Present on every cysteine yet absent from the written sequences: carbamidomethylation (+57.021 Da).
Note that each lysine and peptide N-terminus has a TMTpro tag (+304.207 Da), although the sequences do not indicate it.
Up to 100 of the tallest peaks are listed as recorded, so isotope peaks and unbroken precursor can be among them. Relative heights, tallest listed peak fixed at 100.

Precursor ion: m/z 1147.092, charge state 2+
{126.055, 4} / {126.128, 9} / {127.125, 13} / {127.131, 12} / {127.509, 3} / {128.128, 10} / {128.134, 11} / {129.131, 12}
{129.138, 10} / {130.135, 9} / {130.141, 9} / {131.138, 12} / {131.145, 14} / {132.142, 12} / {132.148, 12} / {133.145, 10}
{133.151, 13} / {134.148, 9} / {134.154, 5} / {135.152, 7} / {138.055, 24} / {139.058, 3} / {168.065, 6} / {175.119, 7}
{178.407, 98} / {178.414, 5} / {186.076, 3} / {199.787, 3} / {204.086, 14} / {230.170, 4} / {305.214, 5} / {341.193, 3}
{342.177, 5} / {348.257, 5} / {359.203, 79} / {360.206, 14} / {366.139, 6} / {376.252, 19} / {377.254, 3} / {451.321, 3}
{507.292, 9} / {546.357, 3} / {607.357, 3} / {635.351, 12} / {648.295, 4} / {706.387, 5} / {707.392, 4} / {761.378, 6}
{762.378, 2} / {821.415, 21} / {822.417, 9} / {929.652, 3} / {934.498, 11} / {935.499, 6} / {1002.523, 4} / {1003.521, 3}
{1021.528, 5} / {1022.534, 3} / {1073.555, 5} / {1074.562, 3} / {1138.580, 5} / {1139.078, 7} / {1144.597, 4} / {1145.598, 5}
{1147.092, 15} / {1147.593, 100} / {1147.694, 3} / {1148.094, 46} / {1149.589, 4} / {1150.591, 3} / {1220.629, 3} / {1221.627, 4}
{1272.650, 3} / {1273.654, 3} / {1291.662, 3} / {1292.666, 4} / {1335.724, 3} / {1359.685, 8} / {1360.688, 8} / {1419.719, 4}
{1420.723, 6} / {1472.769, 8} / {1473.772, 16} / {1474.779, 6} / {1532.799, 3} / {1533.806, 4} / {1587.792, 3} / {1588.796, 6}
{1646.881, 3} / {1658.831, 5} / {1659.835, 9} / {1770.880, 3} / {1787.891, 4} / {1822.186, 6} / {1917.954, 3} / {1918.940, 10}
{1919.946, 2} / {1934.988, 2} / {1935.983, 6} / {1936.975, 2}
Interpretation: AMQADISQAAQILSSDPSR (prob. 99%)
PTMs: only the fixed ones; Calculated mass: 2292.1704 Da; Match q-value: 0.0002; Measured neutral mass: 2292.169 Da
Annotation:
175.119  y1
359.203  y3
648.295  y6
761.378  y7
1002.523  y9
1073.555  y10
1144.597  y11
1272.650  y12
1359.685  y13
1472.769  y14
1587.792  y15
1658.831  y16
376.252  b1
507.292  b2
635.351  b3
706.387  b4
821.415  b5
934.498  b6
1021.528  b7
1149.589  b8
1220.629  b9
1291.662  b10
1419.719  b11
1532.799  b12
1934.988  b16
341.193  y3-H2O
342.177  y3-NH3
1273.654  b10-H2O
348.257  a1
607.357  a3
1138.580  parent-NH3++
1147.092  parent++
305.214  cleaved tag
126.128  reporter
127.125  reporter
127.131  reporter
128.128  reporter
128.134  reporter
129.131  reporter
129.138  reporter
130.135  reporter
130.141  reporter
131.138  reporter
131.145  reporter
132.142  reporter
132.148  reporter
133.145  reporter
133.151  reporter
134.148  reporter
134.154  reporter
135.152  reporter
360.206  y3 isotope
377.254  b1 isotope
707.392  b4 isotope
762.378  y7 isotope
822.417  b5 isotope
935.499  b6 isotope
1003.521  y9 isotope
1022.534  b7 isotope
1074.562  y10 isotope
1139.078  parent-NH3++ isotope
1145.598  y11 isotope
1150.591  b8 isotope
1221.627  b9 isotope
1292.666  b10 isotope
1360.688  y13 isotope
1420.723  b11 isotope
1533.806  b12 isotope
1659.835  y16 isotope

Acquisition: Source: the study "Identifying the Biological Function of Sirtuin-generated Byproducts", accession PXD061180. Biological source: Homo sapiens. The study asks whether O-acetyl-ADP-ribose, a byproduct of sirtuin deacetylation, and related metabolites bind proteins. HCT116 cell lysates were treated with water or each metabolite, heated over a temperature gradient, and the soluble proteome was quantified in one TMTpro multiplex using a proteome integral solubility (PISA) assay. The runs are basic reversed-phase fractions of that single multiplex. Experimental condition: strain: HCT116; material: cell lysate; extract: soluble fraction after 48-58 °C heat gradient; multiplexed treatments: water control, O-acetyl-ADP-ribose, ADP-ribose, nicotinamide, NAD, AMP (1 mM each). Proteolysis: trypsin. Fragmentation by HCD; spectra measured on Orbitrap Fusion Lumos.